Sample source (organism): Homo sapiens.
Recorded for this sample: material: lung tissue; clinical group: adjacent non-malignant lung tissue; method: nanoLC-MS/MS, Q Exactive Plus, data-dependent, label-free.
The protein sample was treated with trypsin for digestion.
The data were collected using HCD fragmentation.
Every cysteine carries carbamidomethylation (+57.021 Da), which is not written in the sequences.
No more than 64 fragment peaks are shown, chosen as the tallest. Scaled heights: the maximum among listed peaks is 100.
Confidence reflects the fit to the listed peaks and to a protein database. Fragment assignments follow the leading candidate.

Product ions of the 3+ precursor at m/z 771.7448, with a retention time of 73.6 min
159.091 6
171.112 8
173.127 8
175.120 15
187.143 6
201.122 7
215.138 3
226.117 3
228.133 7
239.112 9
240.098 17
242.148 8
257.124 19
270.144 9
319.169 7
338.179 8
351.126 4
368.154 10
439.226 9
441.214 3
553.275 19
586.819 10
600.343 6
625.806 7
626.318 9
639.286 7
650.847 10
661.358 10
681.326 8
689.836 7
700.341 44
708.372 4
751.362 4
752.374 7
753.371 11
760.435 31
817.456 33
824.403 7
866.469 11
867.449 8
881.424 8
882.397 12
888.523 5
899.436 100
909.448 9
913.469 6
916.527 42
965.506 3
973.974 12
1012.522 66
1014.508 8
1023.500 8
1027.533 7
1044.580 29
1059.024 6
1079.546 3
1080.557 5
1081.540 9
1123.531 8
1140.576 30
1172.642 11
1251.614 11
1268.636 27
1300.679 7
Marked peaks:
175.120 → y1+
338.179 → y2+
439.226 → y3+
553.275 → y4+
700.341 → y5+
899.436 → y7+
1012.522 → y8+
1140.576 → y9+
1268.636 → y10+
661.358 → b6+
760.435 → b7+
817.456 → b8+
916.527 → b9+
1044.580 → b10+
1172.642 → b11+
586.819 → b11++
1300.679 → b12+
650.847 → b12++
753.371 → y6-H2O+
881.424 → y7-H2O+
882.397 → y7-NH3+
441.214 → y7-H2O++
1123.531 → y9-NH3+
1251.614 → y10-NH3+
625.806 → y10-H2O++
626.318 → y10-NH3++
689.836 → y11-H2O++
888.523 → a9+
173.127 → internal SL-CO
201.122 → internal SL
228.133 → internal VQ
242.148 → internal QL
257.124 → internal QQ
Rank 1: KFANSLVGVQQQLQAFNTYR selected as M+1 [90%]
Mods: none
Molecular formula: C104H162N30O30
Theoretical neutral mass: 2311.2073 Da
Explained intensity: 74%
Backbone bonds with an ion: 13 of 19
Observed mass: 2312.213 Da (M+1 peak)
Residues the ladder does not order: K1-L6, Q14-A15